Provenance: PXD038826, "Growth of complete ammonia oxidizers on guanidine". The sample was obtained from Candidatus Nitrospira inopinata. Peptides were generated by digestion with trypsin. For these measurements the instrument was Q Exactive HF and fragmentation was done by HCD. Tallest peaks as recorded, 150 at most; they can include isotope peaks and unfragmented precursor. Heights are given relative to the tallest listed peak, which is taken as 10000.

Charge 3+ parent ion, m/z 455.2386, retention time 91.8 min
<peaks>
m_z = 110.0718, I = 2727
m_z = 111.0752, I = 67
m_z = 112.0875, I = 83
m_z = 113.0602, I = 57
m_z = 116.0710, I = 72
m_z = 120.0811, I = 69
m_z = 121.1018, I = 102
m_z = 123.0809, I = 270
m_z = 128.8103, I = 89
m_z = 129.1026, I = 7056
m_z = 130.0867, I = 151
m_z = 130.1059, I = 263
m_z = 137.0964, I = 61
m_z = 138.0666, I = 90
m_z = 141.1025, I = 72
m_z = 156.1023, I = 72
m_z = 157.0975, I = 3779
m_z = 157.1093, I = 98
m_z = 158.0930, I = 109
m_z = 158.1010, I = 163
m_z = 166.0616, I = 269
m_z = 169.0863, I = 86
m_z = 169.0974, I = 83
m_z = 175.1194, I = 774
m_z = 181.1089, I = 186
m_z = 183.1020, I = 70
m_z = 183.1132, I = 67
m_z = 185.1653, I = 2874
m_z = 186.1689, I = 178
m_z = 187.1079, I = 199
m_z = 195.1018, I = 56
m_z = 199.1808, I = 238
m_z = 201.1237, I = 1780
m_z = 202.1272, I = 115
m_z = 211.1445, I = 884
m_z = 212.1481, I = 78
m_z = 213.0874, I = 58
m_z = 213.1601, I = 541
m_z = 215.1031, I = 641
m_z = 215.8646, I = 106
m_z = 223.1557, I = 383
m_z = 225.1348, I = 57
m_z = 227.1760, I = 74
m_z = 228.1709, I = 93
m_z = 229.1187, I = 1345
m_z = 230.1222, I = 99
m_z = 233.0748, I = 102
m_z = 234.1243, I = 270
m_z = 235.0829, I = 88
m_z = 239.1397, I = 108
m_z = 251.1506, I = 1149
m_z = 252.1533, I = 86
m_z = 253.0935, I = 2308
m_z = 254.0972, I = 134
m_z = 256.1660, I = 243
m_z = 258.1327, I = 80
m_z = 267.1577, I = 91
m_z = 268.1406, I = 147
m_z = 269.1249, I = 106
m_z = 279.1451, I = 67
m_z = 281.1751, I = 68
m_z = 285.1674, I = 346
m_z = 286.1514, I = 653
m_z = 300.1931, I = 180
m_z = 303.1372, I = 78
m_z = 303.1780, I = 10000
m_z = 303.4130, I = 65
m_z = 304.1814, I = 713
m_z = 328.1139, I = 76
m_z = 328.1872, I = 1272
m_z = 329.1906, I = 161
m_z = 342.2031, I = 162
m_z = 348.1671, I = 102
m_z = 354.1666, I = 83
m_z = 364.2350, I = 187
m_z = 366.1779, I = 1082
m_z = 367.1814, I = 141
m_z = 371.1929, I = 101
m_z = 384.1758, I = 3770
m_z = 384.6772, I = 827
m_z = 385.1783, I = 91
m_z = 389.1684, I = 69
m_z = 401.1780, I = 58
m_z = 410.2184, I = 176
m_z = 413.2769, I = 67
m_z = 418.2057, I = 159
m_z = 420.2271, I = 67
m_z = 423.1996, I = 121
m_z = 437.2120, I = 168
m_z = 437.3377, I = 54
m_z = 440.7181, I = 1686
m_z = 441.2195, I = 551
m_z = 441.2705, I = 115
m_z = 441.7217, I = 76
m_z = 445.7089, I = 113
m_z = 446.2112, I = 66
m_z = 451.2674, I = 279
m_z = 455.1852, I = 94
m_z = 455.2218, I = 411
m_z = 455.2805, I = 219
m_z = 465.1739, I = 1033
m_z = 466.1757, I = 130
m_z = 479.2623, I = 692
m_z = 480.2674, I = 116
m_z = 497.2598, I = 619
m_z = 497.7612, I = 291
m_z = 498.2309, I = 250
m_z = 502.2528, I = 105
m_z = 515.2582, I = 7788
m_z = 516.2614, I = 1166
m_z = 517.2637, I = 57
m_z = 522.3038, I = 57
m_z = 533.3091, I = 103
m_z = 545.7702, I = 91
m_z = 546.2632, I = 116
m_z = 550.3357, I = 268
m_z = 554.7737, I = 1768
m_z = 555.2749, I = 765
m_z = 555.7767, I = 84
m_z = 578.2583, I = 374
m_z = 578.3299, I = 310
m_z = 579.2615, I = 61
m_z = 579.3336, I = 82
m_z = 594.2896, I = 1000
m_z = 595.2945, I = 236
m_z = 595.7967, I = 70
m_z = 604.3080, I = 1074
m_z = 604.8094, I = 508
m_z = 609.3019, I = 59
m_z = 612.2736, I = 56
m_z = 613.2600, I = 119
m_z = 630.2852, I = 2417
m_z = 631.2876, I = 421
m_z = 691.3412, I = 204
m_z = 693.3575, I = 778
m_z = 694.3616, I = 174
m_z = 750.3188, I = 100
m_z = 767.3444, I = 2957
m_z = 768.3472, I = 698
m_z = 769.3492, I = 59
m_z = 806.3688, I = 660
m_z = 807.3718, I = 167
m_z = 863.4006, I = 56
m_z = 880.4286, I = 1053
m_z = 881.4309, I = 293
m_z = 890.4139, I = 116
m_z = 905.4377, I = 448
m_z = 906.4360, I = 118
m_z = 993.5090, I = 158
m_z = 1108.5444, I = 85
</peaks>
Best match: [Carbamyl]-LVDILHDPDQR
Posterior probability: 90%
Calculated monoisotopic mass: 1362.6892 Da | Precursor mass error: +3.5 ppm | Explained intensity: 82% | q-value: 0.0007 | Species: Candidatus Nitrospira
Annotated peaks: 110.0718 -> imm H, 111.0752 -> imm H iso1, 112.0875 -> imm R-NH3, 129.1026 -> a1+, 130.1059 -> a1+ iso1, 157.0975 -> b1+, 157.1093 -> y1-H2O+, 158.0930 -> y1-NH3+, 158.1010 -> b1+ iso1, 175.1194 -> y1+, 187.1079 -> VD-CO internal, 199.1808 -> IL-CO internal, 201.1237 -> DI-CO internal, 202.1272 -> DI-CO internal iso1, 213.0874 -> DP internal, 215.1031 -> VD internal, 223.1557 -> LH-CO internal, 227.1760 -> IL internal, 228.1709 -> a2+, 229.1187 -> DI internal, 230.1222 -> DI internal iso1, 251.1506 -> LH internal, 252.1533 -> LH internal iso1, 253.0935 -> HD internal, 254.0972 -> HD internal iso1, 256.1660 -> b2+, 258.1327 -> y4++, 285.1674 -> y2-H2O+, 286.1514 -> y2-NH3+, 303.1780 -> y2+, 304.1814 -> y2+ iso1, 328.1139 -> DPD internal, 328.1872 -> VDI internal, 329.1906 -> VDI internal iso1, 342.2031 -> DIL internal, 364.2350 -> ILH internal, 366.1779 -> LHD internal, 367.1814 -> LHD internal iso1, 371.1929 -> b3+, 384.1758 -> y6++, 384.6772 -> y6++ iso1, 385.1783 -> y6++ iso2, 401.1780 -> y3-NH3+, 418.2057 -> y3+, 440.7181 -> y7++, 441.2195 -> y7++ iso1, 441.2705 -> VDIL internal, 441.7217 -> y7++ iso2, 465.1739 -> HDPD internal, 466.1757 -> HDPD internal iso1, 479.2623 -> DILH internal, 480.2674 -> DILH internal iso1, 497.2598 -> y8++, 497.7612 -> y8++ iso1, 498.2309 -> y4-NH3+, 515.2582 -> y4+, 516.2614 -> y4+ iso1, 517.2637 -> y4+ iso2, 545.7702 -> y9-H2O++, 546.2632 -> y9-NH3++, 554.7737 -> y9++, 555.2749 -> y9++ iso1, 555.7767 -> y9++ iso2, 604.3080 -> y10++, 604.8094 -> y10++ iso1, 612.2736 -> y5-H2O+, 613.2600 -> y5-NH3+, 630.2852 -> y5+, 631.2876 -> y5+ iso1, 750.3188 -> y6-NH3+, 767.3444 -> y6+, 768.3472 -> y6+ iso1, 769.3492 -> y6+ iso2, 863.4006 -> y7-NH3+, 880.4286 -> y7+, 881.4309 -> y7+ iso1, 993.5090 -> y8+, 1108.5444 -> y9+